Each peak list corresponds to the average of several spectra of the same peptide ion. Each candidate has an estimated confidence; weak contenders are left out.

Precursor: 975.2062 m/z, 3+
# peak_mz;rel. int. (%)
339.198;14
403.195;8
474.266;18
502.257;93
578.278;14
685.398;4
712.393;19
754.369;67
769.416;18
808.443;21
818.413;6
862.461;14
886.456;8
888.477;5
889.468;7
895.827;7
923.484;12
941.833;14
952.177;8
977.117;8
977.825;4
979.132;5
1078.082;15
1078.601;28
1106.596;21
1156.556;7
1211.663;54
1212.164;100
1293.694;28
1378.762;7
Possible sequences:
1) APAVYPIGPVLPLKPPSAPGDGEQVVAQR (90%)
Modifications: none
Elemental formula: C134H215N35O38
Assignments: 339.20 b4+; 474.27 a5+; 502.26 b5+; 578.28 y11++; 712.39 b7+; 754.37 y15++; 769.42 b8+; 818.41 y16++; 886.46 y8+; 923.48 y18++; 1078.08 y21++; 1078.60 b11+; 1106.60 y22++; 1211.66 y24++; 1212.16 y24++ M+1

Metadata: Sample origin: Zea mays. Peptides were fragmented with CID.